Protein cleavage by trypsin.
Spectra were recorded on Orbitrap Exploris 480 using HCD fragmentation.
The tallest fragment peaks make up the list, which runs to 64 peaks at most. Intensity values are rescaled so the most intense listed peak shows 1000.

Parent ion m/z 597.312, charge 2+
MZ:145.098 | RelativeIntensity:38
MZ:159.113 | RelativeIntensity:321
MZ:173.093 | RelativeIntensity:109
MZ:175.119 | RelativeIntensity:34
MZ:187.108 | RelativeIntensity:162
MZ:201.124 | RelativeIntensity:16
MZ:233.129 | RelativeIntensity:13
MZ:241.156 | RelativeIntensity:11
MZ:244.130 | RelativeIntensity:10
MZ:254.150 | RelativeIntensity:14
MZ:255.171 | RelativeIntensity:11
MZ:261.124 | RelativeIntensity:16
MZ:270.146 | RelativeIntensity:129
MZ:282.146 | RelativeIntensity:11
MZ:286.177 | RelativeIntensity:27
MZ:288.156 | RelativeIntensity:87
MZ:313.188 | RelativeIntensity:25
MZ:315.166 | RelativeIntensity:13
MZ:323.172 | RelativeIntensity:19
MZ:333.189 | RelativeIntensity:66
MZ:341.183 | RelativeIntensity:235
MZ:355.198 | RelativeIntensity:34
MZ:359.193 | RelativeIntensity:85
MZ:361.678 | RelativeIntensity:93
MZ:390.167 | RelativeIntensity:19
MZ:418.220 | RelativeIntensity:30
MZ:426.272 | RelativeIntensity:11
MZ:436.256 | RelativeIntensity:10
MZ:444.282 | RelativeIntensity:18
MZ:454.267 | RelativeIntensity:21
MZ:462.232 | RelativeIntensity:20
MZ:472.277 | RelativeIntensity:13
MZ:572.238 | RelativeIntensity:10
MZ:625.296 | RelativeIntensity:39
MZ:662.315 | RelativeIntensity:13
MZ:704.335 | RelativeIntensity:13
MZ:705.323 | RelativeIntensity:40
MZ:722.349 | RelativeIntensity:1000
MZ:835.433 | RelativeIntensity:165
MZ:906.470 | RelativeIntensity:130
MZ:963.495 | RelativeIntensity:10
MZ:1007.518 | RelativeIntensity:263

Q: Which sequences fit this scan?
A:
1. SVTALPYEGTR (confidence 0.99)

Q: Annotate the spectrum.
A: int(TA-CO) (145.098); a2 (159.113); int(TA) (173.093); y1 (175.119); b2 (187.108); int(VT) (201.124); int(PY-CO) (233.129); int(PY) (261.124); b3-H2O (270.146); int(TAL) (286.177); b3 (288.156); y3 (333.189); b4-H2O (341.183); b4 (359.193); y6++ (361.678); int(PYE) (390.167); y7++ (418.220); a5 (444.282); b5-H2O (454.267); y4 (462.232); b5 (472.277); y5 (625.296); y6-H2O (704.335); y6-NH3 (705.323); y6 (722.349); y7 (835.433); y8 (906.470); y9 (1007.518)

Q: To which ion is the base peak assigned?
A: At m/z 722.349 the ion is y6, which denotes the last 6 residues (PYEGTR), charge 1+.

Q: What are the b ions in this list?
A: b2, b3, b4 and b5.

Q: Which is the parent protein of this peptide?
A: Protein SWOLLEN 1 (SWO1, F4JP43), residues 1642 to 1652 (not unique: other genes encoding it, 4).